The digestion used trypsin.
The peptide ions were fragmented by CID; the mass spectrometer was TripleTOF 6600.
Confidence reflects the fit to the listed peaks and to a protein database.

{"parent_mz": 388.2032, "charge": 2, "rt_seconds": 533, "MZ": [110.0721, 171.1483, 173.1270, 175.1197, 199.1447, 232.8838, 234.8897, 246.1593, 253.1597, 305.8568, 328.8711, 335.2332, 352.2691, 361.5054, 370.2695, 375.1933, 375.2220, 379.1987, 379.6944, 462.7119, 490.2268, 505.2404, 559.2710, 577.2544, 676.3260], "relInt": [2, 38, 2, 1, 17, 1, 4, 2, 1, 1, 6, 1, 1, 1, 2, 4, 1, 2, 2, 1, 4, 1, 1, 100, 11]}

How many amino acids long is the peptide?
Length: 7 residues.

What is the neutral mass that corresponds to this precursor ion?
With 1.00728 as the proton mass, (m/z − 1.00728) × 2 = 774.392 Da.

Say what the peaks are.
171.1483 (a2), 175.1197 (y1), 199.1447 (b2), 246.1593 (y2), 375.1933 (y3), 379.1987 (p-H2O^2), 379.6944 (p-NH3^2), 490.2268 (y4), 577.2544 (y5), 676.3260 (y6)

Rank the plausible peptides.
VVSDEAR
How sure: firm, 99%

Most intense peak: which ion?
m/z 577.2544 is due to y5, that is, the last 5 residues (SDEAR), charge 1+.

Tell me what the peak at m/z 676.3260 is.
m/z 676.3260 is due to y6, that is, the last 6 residues (VSDEAR), charge 1+.

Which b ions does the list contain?
b2.

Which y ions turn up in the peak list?
y1, y2, y3, y4, y5 and y6.